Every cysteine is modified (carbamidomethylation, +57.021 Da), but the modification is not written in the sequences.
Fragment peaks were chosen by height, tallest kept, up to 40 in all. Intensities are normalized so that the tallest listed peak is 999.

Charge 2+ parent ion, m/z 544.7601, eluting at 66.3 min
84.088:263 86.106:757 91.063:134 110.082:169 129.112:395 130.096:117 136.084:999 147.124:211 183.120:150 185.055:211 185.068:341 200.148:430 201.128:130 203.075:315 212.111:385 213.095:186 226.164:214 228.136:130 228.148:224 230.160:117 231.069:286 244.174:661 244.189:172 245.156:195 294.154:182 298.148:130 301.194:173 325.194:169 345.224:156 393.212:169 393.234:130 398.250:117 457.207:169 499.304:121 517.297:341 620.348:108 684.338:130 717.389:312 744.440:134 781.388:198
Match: SGYPNIYM[Oxidation]K
Estimated confidence: probable, 90%
PTMs: oxidation on M8
Calculated mass: 1087.5008 Da
Error: +4.4 ppm
Share of listed intensity explained: 12%
Bond coverage: 4 of 8
From protein: Tol-Pal system protein TolB (tolB, O25751)
Organism: Helicobacter pylori
Order not fixed by the main ion series: S1-Y3, N5-I6, M8-K9
Fragment ions: 294.154 = y2; 393.212 = y3-CH4SO; 457.207 = y3; 684.338 = y5; 717.389 = y6-CH4SO; 781.388 = y6

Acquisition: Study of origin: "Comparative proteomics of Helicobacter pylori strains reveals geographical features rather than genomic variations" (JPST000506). Proteins were digested with trypsin.